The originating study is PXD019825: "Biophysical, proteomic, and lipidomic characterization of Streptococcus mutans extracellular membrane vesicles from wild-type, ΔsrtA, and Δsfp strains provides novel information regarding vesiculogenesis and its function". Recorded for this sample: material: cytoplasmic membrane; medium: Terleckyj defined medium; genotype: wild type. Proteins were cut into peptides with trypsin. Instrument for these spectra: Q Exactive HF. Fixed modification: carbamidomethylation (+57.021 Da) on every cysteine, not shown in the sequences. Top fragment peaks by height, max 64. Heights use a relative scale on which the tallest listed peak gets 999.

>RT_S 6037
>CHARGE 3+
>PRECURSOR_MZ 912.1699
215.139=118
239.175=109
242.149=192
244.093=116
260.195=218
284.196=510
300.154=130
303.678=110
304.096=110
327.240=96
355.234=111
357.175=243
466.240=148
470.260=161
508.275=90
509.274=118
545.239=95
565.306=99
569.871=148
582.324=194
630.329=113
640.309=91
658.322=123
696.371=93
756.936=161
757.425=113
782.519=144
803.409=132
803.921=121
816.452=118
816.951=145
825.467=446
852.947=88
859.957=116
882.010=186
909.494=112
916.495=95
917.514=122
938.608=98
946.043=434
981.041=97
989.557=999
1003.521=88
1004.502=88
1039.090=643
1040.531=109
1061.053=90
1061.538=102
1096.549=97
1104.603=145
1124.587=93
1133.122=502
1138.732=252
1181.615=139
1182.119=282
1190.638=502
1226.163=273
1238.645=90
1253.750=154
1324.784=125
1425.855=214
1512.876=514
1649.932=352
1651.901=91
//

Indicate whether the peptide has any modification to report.
No, none.

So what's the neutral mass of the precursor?
2733.488 Da = 3 × (m/z − 1.00728).

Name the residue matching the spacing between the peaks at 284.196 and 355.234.
The gap amounts to 71.038; the matching residue is alanine (A) at residue mass 71.037.

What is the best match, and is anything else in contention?
1. LGLADGMVSGAIHSTADTVRPALQIIK [99%]

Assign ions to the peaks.
y_2 at 260.195 | y_7 at 782.519 | y_8 at 938.608 | y_10 at 1138.732 | y_10++ at 569.871 | y_11 at 1253.750 | y_12 at 1324.784 | y_13 at 1425.855 | y_14 at 1512.876 | y_14++ at 756.936 | y_15 at 1649.932 | y_15++ at 825.467 | y_16++ at 882.010 | y_17++ at 917.514 | y_18++ at 946.043 | y_19++ at 989.557 | y_20++ at 1039.090 | y_21++ at 1104.603 | y_22++ at 1133.122 | y_23++ at 1190.638 | y_24++ at 1226.163 | b_3 at 284.196 | b_4 at 355.234 | b_5 at 470.260 | b_7 at 658.322 | b_22++ at 1061.053 | b_24++ at 1181.615 | y_15-H2O++ at 816.452 | y_15-NH3++ at 816.951 | y_19-NH3++ at 981.041 | y_22-NH3++ at 1124.587 | y_23-NH3++ at 1182.119 | b_6-H2O at 509.274 | b_7-H2O at 640.309 | a_4 at 327.240 | a_7 at 630.329 | internal LQ at 242.149 | internal ADG at 244.093 | internal LAD at 300.154 | internal DGM at 304.096 | internal GLAD at 357.175

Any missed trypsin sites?
None.

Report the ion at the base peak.
The peak at m/z 989.557 belongs to y_19++, i.e. the last 19 residues (SGAIHSTADTVRPALQIIK), charge 2+.

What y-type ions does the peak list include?
y2, y7, y8, y10, y11, y12, y13, y14, y15, y16, y17, y18, y19, y20, y21, y22, y23 and y24.